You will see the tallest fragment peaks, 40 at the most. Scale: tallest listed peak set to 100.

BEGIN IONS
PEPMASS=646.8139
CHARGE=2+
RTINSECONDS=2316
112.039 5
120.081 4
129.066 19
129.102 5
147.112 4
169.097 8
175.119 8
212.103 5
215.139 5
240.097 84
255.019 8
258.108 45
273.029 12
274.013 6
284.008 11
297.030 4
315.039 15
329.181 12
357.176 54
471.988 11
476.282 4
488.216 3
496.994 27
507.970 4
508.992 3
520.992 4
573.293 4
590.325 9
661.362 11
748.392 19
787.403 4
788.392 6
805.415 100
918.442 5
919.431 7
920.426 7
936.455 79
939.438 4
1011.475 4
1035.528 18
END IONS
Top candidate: (+42.01)-SQVMGSANSTLR
Assignment confidence: 0.99
Molecular formula: C51H89N17O20S; Calculated mass: 1291.6190 Da; Backbone bonds with an ion: 8 of 11; From protein: G-protein coupled receptor family C group 5 member C (GPRC5C, Q9NQ84); Location: 398-409; Taxon: Homo sapiens; Residues the ladder does not order: S1-Q2, S9-L11
Peak labels: 175.119 is y1; 476.282 is y4; 590.325 is y5; 661.362 is y6; 748.392 is y7; 805.415 is y8; 936.455 is y9; 1035.528 is y10; 258.108 is b2; 357.176 is b3; 488.216 is b4; 573.293 is y5-NH3; 787.403 is y8-H2O; 788.392 is y8-NH3; 918.442 is y9-H2O; 919.431 is y9-NH3; 240.097 is b2-H2O; 329.181 is a3; 215.139 is int(TL); 920.426 is y9-NH3 iso1

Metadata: The biological source of the sample is Homo sapiens. Fragmentation used: HCD.